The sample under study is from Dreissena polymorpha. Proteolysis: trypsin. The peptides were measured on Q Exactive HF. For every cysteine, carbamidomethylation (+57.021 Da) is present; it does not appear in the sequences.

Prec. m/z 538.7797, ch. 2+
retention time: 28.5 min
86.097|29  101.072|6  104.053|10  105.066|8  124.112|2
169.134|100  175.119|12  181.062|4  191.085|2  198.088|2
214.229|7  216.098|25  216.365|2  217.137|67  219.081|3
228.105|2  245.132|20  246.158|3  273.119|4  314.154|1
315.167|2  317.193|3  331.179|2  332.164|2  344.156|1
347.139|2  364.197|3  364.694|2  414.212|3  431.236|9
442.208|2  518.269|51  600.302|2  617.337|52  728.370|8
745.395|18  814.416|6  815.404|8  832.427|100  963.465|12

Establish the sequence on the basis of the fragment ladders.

From precursor m/z 538.7797 and charge 2+, the neutral mass comes to 1075.545 Da.

The y series is read from the C-terminus and starts from water plus a proton (19.018):
y1 175.119: +156.101 = R
y2 246.158: +71.039 = A
y3 317.193: +71.035 = A
y4 431.236: +114.043 = N
y5 518.269: +87.033 = S
y6 617.337: +99.068 = V
y7 745.395: +128.058 = Q
y8 832.427: +87.032 = S
y9 963.465: +131.038 = M
Last y ion to whole peptide (MH+): 113.09 = L/I

b series, reading in from the N-terminus, initial value a proton (1.007):
b2 245.132: +244.125 = perhaps F + P, or L/I + M (order unknown)
b3 332.164: +87.032 = S

LMSQVSNAAR is the matched peptide, and its calculated mass is 1075.544 Da. Caveat: nothing in these steps tells L from I.

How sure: 0.99
Interpreted peaks: 86.097 -> imm. L/I, 101.072 -> imm. Q, 104.053 -> imm. M, 175.119 -> y1, 191.085 -> internal-MS-CO, 198.088 -> internal-SQ-H2O, 216.098 -> internal-SQ, 217.137 -> a2, 219.081 -> internal-MS, 245.132 -> b2, 246.158 -> y2, 273.119 -> internal-SNA, 314.154 -> b3-H2O, 315.167 -> internal-SQV, 317.193 -> y3, 332.164 -> b3, 344.156 -> internal-SNAA, 347.139 -> internal-MSQ, 364.197 -> y7-H2O 2+, 414.212 -> y4-NH3, 431.236 -> y4, 442.208 -> b4-H2O, 518.269 -> y5, 617.337 -> y6, 728.370 -> y7-NH3, 745.395 -> y7, 814.416 -> y8-H2O, 815.404 -> y8-NH3, 832.427 -> y8, 963.465 -> y9